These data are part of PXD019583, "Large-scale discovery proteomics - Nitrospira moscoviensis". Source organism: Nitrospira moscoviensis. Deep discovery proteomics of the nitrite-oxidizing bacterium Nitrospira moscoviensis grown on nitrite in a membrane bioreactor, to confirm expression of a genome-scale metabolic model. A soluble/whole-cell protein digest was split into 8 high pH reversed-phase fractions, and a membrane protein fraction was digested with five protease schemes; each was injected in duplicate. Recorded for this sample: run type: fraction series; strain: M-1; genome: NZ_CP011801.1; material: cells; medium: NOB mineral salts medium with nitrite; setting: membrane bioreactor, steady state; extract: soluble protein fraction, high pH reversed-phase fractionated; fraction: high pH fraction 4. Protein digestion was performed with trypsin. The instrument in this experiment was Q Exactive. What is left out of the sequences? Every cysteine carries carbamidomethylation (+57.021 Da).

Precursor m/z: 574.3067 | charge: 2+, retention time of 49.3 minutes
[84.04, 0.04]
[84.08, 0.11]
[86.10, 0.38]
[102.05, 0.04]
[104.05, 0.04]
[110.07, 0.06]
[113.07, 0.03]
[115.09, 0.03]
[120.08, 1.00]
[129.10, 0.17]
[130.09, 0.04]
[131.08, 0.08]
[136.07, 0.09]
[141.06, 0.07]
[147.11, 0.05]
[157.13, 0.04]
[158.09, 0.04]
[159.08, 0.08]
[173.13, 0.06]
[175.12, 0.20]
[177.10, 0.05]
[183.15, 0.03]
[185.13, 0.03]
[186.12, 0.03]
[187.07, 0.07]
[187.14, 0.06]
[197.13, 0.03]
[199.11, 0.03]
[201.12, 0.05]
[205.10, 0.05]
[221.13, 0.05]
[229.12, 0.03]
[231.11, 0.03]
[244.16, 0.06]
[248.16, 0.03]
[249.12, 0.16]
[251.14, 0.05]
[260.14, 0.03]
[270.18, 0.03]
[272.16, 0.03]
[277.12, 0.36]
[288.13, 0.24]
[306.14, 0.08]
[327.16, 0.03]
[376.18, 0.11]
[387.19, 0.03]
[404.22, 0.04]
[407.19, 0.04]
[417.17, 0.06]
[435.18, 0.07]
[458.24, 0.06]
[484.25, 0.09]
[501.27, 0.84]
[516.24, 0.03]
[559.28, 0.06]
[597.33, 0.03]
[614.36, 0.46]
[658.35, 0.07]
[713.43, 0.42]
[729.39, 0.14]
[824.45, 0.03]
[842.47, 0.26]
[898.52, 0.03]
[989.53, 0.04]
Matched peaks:
120.08: F immonium
501.27: y5+
614.36: y6+
713.43: y7+
86.10: L/I immonium
277.12: int. FE
842.47: y8+
288.13: b3-H2O+
175.12: y1+
249.12: int. TF
376.18: int. FEV
484.25: y5-NH3+
306.14: b3+
131.08: a2+
159.08: b2+
141.06: b2-H2O+
435.18: b4+
417.17: b4-H2O+
251.14: y5++
221.13: int. TF-CO
201.12: int. EV-CO
158.09: y1-NH3+
84.04: E-H2O immonium
989.53: y9+
102.05: E immonium
404.22: y4+
407.19: a4+
824.45: y8-H2O+
516.24: b5-H2O+
199.11: int. PT
327.16: int. PTGA
387.19: y4-NH3+
231.11: int. TF-H2O
229.12: int. EV
597.33: y6-NH3+
Suggested sequence: GTFEVLPTGAR [very strong, 99%]
Modifications: none | Calculated monoisotopic mass: 1146.6033 Da | Precursor mass error: -3.9 ppm | Intensity explained: 78% | Bonds covered: 7 of 10 | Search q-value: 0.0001 | From protein: Putative Acyltransferase (NITMOv2_0358, A0A0K2G7E9) | Taxon: Nitrospira moscoviensis | Neutral mass: 1146.599 Da | Order not fixed by the main ion series: G1-T2, T8-A10